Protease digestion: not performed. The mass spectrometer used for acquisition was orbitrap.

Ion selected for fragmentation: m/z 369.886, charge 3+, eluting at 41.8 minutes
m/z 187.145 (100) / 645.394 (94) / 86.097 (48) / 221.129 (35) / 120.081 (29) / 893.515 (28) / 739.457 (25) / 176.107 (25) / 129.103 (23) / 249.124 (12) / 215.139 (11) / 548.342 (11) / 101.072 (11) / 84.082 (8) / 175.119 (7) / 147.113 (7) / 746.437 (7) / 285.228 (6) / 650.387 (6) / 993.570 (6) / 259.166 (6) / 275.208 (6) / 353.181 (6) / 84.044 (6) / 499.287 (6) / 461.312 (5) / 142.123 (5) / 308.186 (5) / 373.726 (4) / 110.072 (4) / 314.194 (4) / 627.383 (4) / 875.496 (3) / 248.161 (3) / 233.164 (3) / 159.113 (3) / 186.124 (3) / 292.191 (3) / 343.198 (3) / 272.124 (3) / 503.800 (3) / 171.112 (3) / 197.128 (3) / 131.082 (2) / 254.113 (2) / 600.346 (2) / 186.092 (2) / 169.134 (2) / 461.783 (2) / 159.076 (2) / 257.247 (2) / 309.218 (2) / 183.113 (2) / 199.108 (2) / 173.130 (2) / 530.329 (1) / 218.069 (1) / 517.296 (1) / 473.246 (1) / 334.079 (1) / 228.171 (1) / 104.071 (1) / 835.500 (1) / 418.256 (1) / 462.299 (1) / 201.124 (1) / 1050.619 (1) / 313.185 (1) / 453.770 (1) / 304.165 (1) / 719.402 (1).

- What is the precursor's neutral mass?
  1106.636 Da [(m/z − 1.00728) × 3].

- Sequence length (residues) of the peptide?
  It has 10 residues.

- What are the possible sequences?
  1. TIFTPSSVKK (prob. 0.99)

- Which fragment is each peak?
  y1 at 147.113; y2 at 275.208; y4 at 461.312; y5 at 548.342; y6 at 645.394; y7 at 746.437; y7 2+ at 373.726; y8 at 893.515; y9 2+ at 503.800; b2 at 215.139; y1-H2O at 129.103; y5-H2O at 530.329; y6-H2O at 627.383; y6-H2O 2+ at 314.194; y8-H2O at 875.496; b2-H2O at 197.128; a2 at 187.145; internal TP-CO at 171.112; internal TP at 199.108; internal FT-CO at 221.129; internal VK at 228.171; internal FT at 249.124; internal PSS-H2O at 254.113; internal PSS at 272.124; internal PSSVK at 499.287; imm K-NH3 at 84.082; imm L/I at 86.097; imm F at 120.081